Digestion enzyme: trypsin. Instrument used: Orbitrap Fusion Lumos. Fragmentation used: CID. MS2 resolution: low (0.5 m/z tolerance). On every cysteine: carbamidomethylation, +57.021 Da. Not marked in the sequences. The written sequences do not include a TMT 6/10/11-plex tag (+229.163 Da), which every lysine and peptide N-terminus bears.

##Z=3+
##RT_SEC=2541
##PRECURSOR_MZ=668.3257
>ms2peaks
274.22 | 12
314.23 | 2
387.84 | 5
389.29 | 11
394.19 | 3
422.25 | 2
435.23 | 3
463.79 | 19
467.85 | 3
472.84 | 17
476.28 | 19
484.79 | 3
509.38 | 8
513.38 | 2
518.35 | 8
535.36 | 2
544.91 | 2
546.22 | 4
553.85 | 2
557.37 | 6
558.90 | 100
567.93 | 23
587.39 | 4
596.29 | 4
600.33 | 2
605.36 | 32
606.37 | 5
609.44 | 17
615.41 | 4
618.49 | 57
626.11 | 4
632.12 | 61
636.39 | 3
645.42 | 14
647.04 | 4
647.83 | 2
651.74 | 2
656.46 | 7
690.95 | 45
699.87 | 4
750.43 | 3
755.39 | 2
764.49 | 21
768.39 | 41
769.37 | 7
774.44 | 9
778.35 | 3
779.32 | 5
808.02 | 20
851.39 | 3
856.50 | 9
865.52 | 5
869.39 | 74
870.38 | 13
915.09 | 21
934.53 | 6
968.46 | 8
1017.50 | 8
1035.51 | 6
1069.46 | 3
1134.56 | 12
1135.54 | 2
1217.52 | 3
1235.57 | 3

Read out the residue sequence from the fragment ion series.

Taking the precursor at m/z 668.3257 with its charge of 3+, we get a neutral mass of 2001.955 Da.

We read the y series from the C-terminus, starting from water plus a proton (19.018):
y2 274.22: +255.20 = tentatively R + V, order unknown
y3 389.29: +115.07 = D
y4 476.28: +86.99 = S
y5 605.36: +129.08 = E
y6 768.39: +163.03 = Y
y7 869.39: +101.00 = T
y8 968.46: +99.07 = V
y9 1069.46: +101.00 = T
How far from the last y ion to MH+? 933.50 = a gap, not read here

From the N-terminus, the b series, with one proton (1.007) as its origin:
b? 546.22: +545.21 = tentatively C(+57.02) + R, after taking off the terminal +229.16, order unknown
b? 645.42: +99.20 = V
b? 774.44: +129.02 = E
b? 934.53: +160.09 = C(+57.02)
b? 1035.51: +100.98 = T
b? 1134.56: +99.05 = V
b? 1235.57: +101.01 = T

So far the sequence reads <gap 545.21>VECTVTYESD<gap 255.20>, with masses in place of the unread parts.

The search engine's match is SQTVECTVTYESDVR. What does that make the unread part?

[TMT6plex]-SQT weighs 545.301, for the gap of 545.21.
VR weighs 255.170, for the gap of 255.20.
Whole peptide: calculated 2001.952 Da, measured 2001.955.

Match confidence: very strong, 99%
What each peak is: y2+ = 274.22 | y3+ = 389.29 | y7++ = 435.23 | y4+ = 476.28 | y8++ = 484.79 | b7-H2O++ = 509.38 | a3+ or b7++ = 518.35 | y9++ = 535.36 | b3+ = 546.22 | b8-H2O++ = 558.90 | b8++ = 567.93 | y5-H2O+ = 587.39 | y5+ = 605.36 | b9-H2O++ = 609.44 | y10++ = 615.41 | b9++ = 618.49 | b4+ = 645.42 | b10-H2O++ = 690.95 | b10++ = 699.87 | y6-H2O+ = 750.43 | b11-H2O++ = 755.39 | b11++ = 764.49 | y6+ = 768.39 | y6+ 13C = 769.37 | b5+ = 774.44 | b12++ = 808.02 | y7-H2O+ = 851.39 | b13-H2O++ = 856.50 | b13++ = 865.52 | y7+ = 869.39 | y7+ 13C = 870.38 | b14++ = 915.09 | b6+ = 934.53 | y8+ = 968.46 | b7-H2O+ = 1017.50 | b7+ = 1035.51 | y9+ = 1069.46 | b8+ = 1134.56 | b8+ 13C = 1135.54 | b9+ = 1235.57